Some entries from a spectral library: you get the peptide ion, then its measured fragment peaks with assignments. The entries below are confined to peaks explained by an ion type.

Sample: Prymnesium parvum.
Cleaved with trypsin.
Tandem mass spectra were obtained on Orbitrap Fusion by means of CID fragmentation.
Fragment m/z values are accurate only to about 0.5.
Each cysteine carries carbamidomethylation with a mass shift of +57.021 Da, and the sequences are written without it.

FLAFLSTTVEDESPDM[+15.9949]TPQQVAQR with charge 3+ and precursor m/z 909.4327
```text
Masse 374.19, Int. 74 <y3>
Masse 413.74, Int. 21 <y7^2>
Masse 473.24, Int. 25 <y4>
Masse 564.29, Int. 15 <a5>
Masse 601.36, Int. 14 <y5>
Masse 643.77, Int. 84 <y11^2>
Masse 687.36, Int. 49 <y12^2>
Masse 760.30, Int. 14 <b14-H2O^2>
Masse 780.35, Int. 16 <b7>
Masse 809.38, Int. 21 <y14^2 or y7-NH3>
Masse 826.40, Int. 47 <y7>
Masse 827.54, Int. 20 <y7 isotope>
Masse 873.97, Int. 21 <y15^2>
Masse 881.59, Int. 18 <b8>
Masse 891.58, Int. 100 <b16-H2O^2>
Masse 900.43, Int. 60 <b16^2>
Masse 927.54, Int. 35 <y8>
Masse 962.42, Int. 29 <b9-H2O>
Masse 980.63, Int. 14 <b9>
Masse 1067.95, Int. 19 <y19^2>
Masse 1109.51, Int. 19 <b10>
Masse 1127.51, Int. 11 <b20^2>
Masse 1177.08, Int. 58 <b21^2>
Masse 1224.60, Int. 20 <b11>
Masse 1353.63, Int. 20 <b12>
Masse 1354.70, Int. 17 <b12 isotope>
Masse 1440.65, Int. 44 <b13>
Masse 1900.79, Int. 13 <b17>
```
Certainty: high, 99%

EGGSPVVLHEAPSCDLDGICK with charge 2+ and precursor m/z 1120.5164
```text
Masse 477.18, Int. 65 <y4>
Masse 608.35, Int. 17 <b7-H2O>
Masse 705.37, Int. 27 <y6>
Masse 721.36, Int. 17 <b8-H2O>
Masse 858.42, Int. 34 <b9-H2O>
Masse 876.40, Int. 23 <b9>
Masse 955.49, Int. 37 <y17^2>
Masse 987.45, Int. 19 <b10-H2O>
Masse 1005.44, Int. 37 <b10>
Masse 1027.44, Int. 11 <y19^2>
Masse 1058.48, Int. 36 <b11-H2O>
Masse 1076.49, Int. 58 <b11>
Masse 1111.52, Int. 77 <precursor-H2O^2>
Masse 1164.56, Int. 96 <y10>
Masse 1235.50, Int. 48 <y11>
Masse 1346.59, Int. 12 <y12-H2O>
Masse 1364.54, Int. 52 <y12>
Masse 1501.62, Int. 100 <y13>
Masse 1535.60, Int. 30 <b15>
Masse 1614.81, Int. 47 <y14>
Masse 1713.88, Int. 10 <y15>
Masse 1763.84, Int. 33 <b17>
```
Certainty: high, 99%

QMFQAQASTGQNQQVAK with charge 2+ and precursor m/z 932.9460
```text
Masse 407.27, Int. 14 <b3>
Masse 606.26, Int. 11 <b5>
Masse 716.50, Int. 8 <b6-H2O>
Masse 734.32, Int. 37 <b6>
Masse 788.36, Int. 64 <b7-NH3>
Masse 803.47, Int. 28 <y15^2>
Masse 805.33, Int. 28 <b7>
Masse 872.46, Int. 53 <y8>
Masse 892.52, Int. 23 <b8>
Masse 923.94, Int. 100 <precursor-H2O^2>
Masse 973.64, Int. 44 <y9>
Masse 975.57, Int. 8 <b9-H2O>
Masse 1060.53, Int. 85 <y10>
Masse 1114.60, Int. 10 <y11-NH3>
Masse 1131.58, Int. 66 <y11>
Masse 1259.62, Int. 29 <y12>
Masse 1292.59, Int. 10 <b12>
Masse 1330.57, Int. 18 <y13>
Masse 1403.65, Int. 10 <b13-NH3>
Masse 1548.77, Int. 11 <b14>
Masse 1647.71, Int. 17 <b15>
```
Certainty: high, 99%

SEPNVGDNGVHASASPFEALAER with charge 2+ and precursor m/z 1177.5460
```text
Masse 559.24, Int. 17 <y5>
Masse 688.21, Int. 11 <y6>
Masse 795.31, Int. 12 <b8-H2O>
Masse 828.35, Int. 16 <y16^2>
Masse 932.38, Int. 31 <y8>
Masse 1019.39, Int. 13 <y9>
Masse 1069.52, Int. 100 <y21^2>
Masse 1090.50, Int. 27 <y10>
Masse 1106.44, Int. 12 <b11>
Masse 1159.47, Int. 24 <b12-H2O>
Masse 1248.54, Int. 28 <y12>
Masse 1385.63, Int. 59 <y13>
Masse 1655.67, Int. 22 <y16>
Masse 1666.62, Int. 13 <b17>
Masse 1827.83, Int. 15 <y18>
Masse 1866.87, Int. 12 <b19>
```
Certainty: high, 99%